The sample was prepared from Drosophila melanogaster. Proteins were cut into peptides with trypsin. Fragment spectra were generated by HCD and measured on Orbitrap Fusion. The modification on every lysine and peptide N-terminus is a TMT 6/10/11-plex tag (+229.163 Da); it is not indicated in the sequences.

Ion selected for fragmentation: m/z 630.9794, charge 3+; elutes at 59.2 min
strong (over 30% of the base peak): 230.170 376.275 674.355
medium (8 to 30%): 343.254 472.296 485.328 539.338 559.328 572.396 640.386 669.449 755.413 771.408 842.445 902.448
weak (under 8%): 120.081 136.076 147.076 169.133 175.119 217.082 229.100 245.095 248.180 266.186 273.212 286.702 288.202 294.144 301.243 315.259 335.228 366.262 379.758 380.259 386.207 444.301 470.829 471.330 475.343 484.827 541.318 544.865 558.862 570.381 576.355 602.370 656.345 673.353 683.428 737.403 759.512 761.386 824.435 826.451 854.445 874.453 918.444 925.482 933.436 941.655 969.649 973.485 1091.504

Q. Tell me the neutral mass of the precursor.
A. (m/z − 1.00728) × 3 = 1889.916 Da.

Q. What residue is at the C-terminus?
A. Lysine, written K.

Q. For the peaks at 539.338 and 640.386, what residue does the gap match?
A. The step is 101.048; threonine (T) has residue mass 101.048 and matches it.

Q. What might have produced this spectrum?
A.
1) LESDPM[Oxidation]MSDTYK, good
2) LESDPMM[Oxidation]SDTYK, speculative

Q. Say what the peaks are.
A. 136.076 Imm-Y; 217.082 internal ES; 230.170 intact tag; 245.095 internal PM[Oxidation]; 315.259 a1; 343.254 b1; 376.275 y1; 444.301 a2; 472.296 b2; 539.338 y2; 541.318 b3-H2O; 559.328 b3; 640.386 y3; 656.345 b4-H2O; 674.355 b4; 737.403 y4-H2O; 755.413 y4; 771.408 b5; 824.435 y5-H2O; 842.445 y5; 854.445 b6-CH4SO; 918.444 b6; 973.485 y6

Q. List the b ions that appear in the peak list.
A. b1, b2, b3, b4, b5 and b6.

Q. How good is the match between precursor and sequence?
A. Calculated m/z: 630.9792; error: +0.4 ppm.

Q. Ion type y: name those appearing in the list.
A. y1, y2, y3, y4, y5 and y6.

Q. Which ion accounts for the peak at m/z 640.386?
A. That's y3 at m/z 640.386, in other words the last 3 residues (TYK), charge 1+.